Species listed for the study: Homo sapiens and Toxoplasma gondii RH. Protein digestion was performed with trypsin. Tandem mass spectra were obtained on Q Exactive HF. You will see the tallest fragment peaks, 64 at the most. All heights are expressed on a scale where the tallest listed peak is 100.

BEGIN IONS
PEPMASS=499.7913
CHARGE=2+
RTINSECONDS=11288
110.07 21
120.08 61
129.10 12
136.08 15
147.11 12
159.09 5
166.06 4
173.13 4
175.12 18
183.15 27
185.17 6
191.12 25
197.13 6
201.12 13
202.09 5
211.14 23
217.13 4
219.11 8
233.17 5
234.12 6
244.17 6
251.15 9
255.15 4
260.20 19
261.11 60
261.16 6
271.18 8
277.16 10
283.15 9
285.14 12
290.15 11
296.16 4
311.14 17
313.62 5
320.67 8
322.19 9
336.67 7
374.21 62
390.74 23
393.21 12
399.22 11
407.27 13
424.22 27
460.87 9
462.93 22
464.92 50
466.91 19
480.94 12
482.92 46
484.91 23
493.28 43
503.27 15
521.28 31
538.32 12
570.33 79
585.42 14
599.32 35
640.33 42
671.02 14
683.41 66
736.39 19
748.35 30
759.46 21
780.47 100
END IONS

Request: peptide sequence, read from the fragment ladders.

Precursor record: m/z 499.7913 | charge 2+ | neutral mass 997.568 Da.

y series, reading in from the C-terminus, initial value water plus a proton (19.018):
y1 147.11: +128.09 = K
y2 260.20: +113.09 = L/I
y3 407.27: +147.07 = F
y4 570.33: +163.06 = Y
y5 683.41: +113.08 = L/I
y6 780.47: +97.06 = P
MH+ - last y ion: 218.11 = a gap (could be A + F, in either order)

Result: [218.11]PLYFLK, incomplete where a mass is shown. L = Leu or Ile.

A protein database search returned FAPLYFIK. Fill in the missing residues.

FA accounts for the 218.11 gap (calc. 218.106).
The whole peptide comes to 997.564 Da, against 997.568 measured.

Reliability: 99%
Matched peaks: {"120.08": "immonium F", "129.10": "y1-H2O", "136.08": "immonium Y", "147.11": "y1", "191.12": "a2", "219.11": "b2", "260.20": "y2", "277.16": "y4-NH3 2+", "374.21": "internal PLY", "390.74": "y6 2+", "407.27": "y3", "424.22": "internal LYF", "521.28": "internal PLYF", "570.33": "y4", "683.41": "y5", "780.47": "y6"}